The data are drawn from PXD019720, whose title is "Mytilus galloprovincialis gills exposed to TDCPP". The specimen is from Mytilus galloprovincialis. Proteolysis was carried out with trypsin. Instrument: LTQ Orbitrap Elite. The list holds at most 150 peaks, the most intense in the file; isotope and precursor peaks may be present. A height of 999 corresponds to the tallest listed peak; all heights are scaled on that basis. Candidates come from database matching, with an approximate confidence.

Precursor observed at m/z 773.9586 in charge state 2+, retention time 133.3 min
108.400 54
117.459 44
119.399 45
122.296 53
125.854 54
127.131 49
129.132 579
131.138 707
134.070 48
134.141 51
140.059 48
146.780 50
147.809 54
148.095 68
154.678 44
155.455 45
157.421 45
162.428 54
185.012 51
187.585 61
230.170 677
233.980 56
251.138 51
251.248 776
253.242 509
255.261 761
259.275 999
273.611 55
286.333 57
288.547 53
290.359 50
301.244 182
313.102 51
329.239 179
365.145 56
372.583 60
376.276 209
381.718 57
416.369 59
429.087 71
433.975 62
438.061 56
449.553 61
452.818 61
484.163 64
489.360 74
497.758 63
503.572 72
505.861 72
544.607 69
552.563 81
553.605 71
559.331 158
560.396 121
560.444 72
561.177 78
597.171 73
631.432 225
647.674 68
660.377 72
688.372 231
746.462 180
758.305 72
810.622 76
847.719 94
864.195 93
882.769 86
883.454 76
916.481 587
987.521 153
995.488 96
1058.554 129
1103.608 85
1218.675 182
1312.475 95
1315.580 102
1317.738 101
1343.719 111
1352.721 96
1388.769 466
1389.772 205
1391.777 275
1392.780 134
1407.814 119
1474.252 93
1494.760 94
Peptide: (tmt)-VTEEIDAAIK(tmt)
Probability correct: 99%
Modified residues: a TMT 6/10/11-plex tag on the N-terminus and a TMT 6/10/11-plex tag on K10
Chemical formula: C63[13C]8H121N13[15N]2O22
Calculated monoisotopic mass: 1545.9020 Da
Precursor mass error: +0.4 ppm
Matched intensity: 36%
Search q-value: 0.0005
Source protein: Formimidoyltransferase-cyclodeaminase (MGAL_10B006279, A0A8B6BG81)
Residues: 553-562
Residues the ladder does not order: T2-E3
Peak identities:
376.276 y1
489.360 y2
560.396 y3
631.432 y4
746.462 y5
1218.675 y9
329.239 b1
559.331 b3
688.372 b4
916.481 b6
987.521 b7
1058.554 b8
301.244 a1
660.377 a4
230.170 cleaved tag
127.131 reporter ion
129.132 reporter ion
131.138 reporter ion